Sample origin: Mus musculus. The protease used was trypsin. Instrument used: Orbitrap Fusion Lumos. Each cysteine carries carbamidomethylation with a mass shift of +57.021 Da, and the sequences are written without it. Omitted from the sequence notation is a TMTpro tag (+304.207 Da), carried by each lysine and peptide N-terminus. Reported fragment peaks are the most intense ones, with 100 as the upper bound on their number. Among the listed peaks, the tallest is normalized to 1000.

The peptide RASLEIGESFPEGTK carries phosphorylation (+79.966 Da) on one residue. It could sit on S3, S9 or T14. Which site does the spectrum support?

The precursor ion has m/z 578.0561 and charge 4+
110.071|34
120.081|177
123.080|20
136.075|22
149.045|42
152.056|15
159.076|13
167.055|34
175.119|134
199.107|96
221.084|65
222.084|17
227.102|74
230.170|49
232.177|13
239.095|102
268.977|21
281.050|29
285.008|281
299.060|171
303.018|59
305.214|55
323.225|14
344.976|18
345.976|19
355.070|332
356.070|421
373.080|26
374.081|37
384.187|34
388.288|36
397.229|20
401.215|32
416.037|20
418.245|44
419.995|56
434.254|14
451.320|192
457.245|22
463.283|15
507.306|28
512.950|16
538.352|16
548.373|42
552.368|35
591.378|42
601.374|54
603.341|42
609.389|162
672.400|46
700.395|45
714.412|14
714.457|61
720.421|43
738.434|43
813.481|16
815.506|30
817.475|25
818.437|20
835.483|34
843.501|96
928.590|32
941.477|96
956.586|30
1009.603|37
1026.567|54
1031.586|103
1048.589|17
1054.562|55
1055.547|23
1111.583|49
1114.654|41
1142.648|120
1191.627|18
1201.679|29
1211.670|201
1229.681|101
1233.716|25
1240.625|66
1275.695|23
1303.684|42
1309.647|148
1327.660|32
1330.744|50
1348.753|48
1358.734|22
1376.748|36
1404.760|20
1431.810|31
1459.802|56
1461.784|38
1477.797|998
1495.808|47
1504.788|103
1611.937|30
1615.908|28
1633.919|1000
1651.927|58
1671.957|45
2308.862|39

A fit to b5 at 941.477, b6 at 1054.562 and b8 at 1240.625 is obtained with S3 and not with S9. The modification must be on S3, not on T14, to fit y3 at 609.389, b5 at 941.477 and b8 at 1240.625. The modified site is S3, giving RAS(ph)LEIGESFPEGTK.

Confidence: high
Assigned peaks: 120.081 [imm(F)]; 305.214 [tag ion]; 418.245 [y5²⁺]; 451.320 [y1]; 507.306 [b7-H3PO4²⁺]; 552.368 [y2]; 591.378 [y3-H2O]; 601.374 [b3-H3PO4]; 609.389 [y3]; 714.457 [b4-H3PO4]; 720.421 [y4-H2O]; 738.434 [y4]; 817.475 [y5-H2O]; 835.483 [y5]; 843.501 [b5-H3PO4]; 941.477 [b5]; 956.586 [b6-H3PO4]; 1026.567 [a6]; 1054.562 [b6]; 1111.583 [b7]; 1142.648 [b8-H3PO4]; 1229.681 [b9-H3PO4]; 1240.625 [b8]; 1309.647 [b9-H2O]; 1327.660 [b9]; 1376.748 [b10-H3PO4]